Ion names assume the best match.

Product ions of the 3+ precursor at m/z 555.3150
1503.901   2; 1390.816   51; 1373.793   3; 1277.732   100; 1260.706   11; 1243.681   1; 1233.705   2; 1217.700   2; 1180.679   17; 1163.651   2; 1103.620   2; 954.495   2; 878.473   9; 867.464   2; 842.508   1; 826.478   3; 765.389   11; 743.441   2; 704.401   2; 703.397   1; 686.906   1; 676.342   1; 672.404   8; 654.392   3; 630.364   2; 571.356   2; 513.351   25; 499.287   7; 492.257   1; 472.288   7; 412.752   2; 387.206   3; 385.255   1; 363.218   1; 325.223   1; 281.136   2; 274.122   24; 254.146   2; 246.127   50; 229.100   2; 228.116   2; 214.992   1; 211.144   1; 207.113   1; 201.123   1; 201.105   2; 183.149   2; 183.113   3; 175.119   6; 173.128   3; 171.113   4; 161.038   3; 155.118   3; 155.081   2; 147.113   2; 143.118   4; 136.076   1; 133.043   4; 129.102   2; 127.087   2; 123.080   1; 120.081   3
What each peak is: 175.119 -> y_1; 385.255 -> y_3; 513.351 -> y_4; 826.478 -> y_7; 1180.679 -> y_10; 1277.732 -> y_11; 1390.816 -> y_12; 1503.901 -> y_13; 274.122 -> b_2; 387.206 -> b_3; 1163.651 -> y_10-NH3; 1260.706 -> y_11-NH3; 630.364 -> y_11-H2O^2; 1373.793 -> y_12-NH3; 686.906 -> y_12-H2O^2; 133.043 -> a_1; 246.127 -> a_2; 183.149 -> int. LP-CO; 211.144 -> int. LP
Candidates:
* C(+57.02)ILPPTRPTDKPLR [very high, 99%]
Monoisotopic mass: 1662.9239 Da | Mass error: -0.5 ppm | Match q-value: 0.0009 | Observed mass: 1662.923 Da | Order not shown by the fragments: P5-R7, P8-D10, P12-L13

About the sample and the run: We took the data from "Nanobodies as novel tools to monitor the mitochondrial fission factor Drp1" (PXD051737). The biological material was derived from Homo sapiens. Recorded for this sample: strain: U2OS; material: cell lysate pull-down (bound fraction); extract: nanotrap immunoprecipitation. Cleavage enzyme: trypsin. The peptides were measured on Q Exactive HF. The software merged each recognised isotope cluster into one peak at charge 1.